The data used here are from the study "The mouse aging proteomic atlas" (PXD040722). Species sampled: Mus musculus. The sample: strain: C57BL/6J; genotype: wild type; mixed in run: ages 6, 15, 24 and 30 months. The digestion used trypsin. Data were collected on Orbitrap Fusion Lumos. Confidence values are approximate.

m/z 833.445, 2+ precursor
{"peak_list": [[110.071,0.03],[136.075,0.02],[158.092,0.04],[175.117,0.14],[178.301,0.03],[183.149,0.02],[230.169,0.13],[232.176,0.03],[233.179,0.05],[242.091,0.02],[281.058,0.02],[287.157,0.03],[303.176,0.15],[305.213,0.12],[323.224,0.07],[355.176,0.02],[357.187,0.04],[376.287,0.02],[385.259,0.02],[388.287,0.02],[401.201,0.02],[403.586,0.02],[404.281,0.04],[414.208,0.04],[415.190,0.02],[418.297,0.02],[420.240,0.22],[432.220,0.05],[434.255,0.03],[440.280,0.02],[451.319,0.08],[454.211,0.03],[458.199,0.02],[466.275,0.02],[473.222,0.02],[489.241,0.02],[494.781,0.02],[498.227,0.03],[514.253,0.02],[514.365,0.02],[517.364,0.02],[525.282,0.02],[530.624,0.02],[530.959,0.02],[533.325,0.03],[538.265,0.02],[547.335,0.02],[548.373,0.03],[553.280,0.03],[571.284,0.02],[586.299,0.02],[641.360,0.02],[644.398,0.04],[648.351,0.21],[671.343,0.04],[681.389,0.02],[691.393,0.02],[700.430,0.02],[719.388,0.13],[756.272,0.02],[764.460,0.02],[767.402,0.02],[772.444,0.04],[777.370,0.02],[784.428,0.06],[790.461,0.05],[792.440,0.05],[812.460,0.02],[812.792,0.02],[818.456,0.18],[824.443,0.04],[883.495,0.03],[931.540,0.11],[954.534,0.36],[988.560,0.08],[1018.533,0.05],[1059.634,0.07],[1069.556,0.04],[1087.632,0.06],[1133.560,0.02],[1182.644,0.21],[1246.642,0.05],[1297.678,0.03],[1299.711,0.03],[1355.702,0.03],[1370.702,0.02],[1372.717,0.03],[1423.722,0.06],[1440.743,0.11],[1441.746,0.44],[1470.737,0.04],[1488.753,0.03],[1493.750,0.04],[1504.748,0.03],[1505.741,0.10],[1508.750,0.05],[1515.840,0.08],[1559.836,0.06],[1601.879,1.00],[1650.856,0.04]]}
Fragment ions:
158.092,y1-NH3+
175.117,y1+
303.176,y3+
305.213,whole tag
414.208,y4-H2O+
415.190,y4-NH3+
420.240,b1+
432.220,y4+
533.325,b2+
648.351,b3+
671.343,y7-CH4SO+
691.393,a4+
719.388,b4+
784.428,y8-CH4SO+
790.461,a5+
818.456,b5+
824.443,precursor-H2O++
883.495,y9-CH4SO+
931.540,b6+
954.534,y10-CH4SO+
988.560,b7+
1018.533,y10+
1059.634,a8+
1069.556,y11-CH4SO+
1087.632,b8+
1133.560,y11+
1182.644,y12-CH4SO+
1246.642,y12+
1299.711,b10-CH4SO+
Suggested sequence: [TMTpro]-DLDAVLGVM[Oxidation]EGAR (confident, 99%)
Modified residues: a TMTpro tag on the N-terminus and oxidation on M9
Calculated monoisotopic mass: 1664.8728 Da
Share of listed intensity explained: 41%
Bond coverage: 11 of 12
Protein match: 5'-3' exonuclease PLD4 (Pld4, Q8BG07)
Taxon: Mus musculus